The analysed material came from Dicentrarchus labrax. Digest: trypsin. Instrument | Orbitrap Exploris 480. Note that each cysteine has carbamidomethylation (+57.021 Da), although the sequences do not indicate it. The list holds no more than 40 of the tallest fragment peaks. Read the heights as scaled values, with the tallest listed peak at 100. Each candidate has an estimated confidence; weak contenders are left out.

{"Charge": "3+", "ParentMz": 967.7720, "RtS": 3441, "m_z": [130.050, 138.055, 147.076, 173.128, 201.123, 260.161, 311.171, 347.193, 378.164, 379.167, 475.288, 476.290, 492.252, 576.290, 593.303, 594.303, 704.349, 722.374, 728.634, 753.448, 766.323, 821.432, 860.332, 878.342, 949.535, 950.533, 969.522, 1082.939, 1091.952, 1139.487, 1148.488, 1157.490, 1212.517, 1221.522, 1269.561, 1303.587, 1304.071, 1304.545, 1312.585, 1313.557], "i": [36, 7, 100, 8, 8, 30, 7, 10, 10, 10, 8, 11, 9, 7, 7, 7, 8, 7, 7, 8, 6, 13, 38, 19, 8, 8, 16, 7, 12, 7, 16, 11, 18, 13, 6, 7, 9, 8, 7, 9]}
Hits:
1) EPDFHHDPKKDFCSEDESLQISLQ [strong]
Modifications: only the fixed ones | Precursor error: +0.6 ppm | Bonds covered: 6 of 23 | Source protein: Apolipoprotein M (LOC127358085, A0A8P4G5L4) | Taxon: Dicentrarchus labrax | Measured neutral mass: 2900.294 Da
Labelled peaks:
ion	m/z
y1 +Q	147.08
y2 +L	260.16
y3 +S	347.19
b7	878.34
b19++	1157.49
b20++ +Q	1221.52
y1-NH3	130.05
b7-H2O	860.33
b18-H2O++	1091.95
b19-H2O++	1148.49
b20-H2O++	1212.52
internal SL-CO	173.13
internal SL	201.12